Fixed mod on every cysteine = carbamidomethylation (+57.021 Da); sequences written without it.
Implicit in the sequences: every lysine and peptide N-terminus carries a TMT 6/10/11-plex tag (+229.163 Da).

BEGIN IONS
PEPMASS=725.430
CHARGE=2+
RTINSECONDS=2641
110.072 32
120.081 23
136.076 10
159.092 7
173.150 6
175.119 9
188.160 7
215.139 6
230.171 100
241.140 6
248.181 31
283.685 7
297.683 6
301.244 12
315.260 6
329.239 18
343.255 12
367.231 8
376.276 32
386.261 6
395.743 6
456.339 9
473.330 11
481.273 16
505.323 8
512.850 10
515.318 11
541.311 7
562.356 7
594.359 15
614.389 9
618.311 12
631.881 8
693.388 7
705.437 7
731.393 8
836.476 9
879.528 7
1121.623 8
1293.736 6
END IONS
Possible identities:
  VWVMSLEK | 0.99
Molecular formula: C62[13C]8H114N12[15N]2O16S | Calculated monoisotopic mass: 1448.8467 Da | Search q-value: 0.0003 | Species: Homo sapiens | Order not fixed by the main ion series: S5-L6
Fragment assignments:
159.092: immonium W
230.171: cleaved tag
301.244: a1
329.239: b1
376.276: y1
505.323: y2
515.318: b2
614.389: b3
705.437: y4
836.476: y5
1121.623: y7

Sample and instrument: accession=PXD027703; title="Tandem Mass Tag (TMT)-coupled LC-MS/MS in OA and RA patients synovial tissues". Species sampled: Homo sapiens. The peptides come from proteins digested with trypsin. Acquisition details: instrument Q Exactive, fragmentation HCD.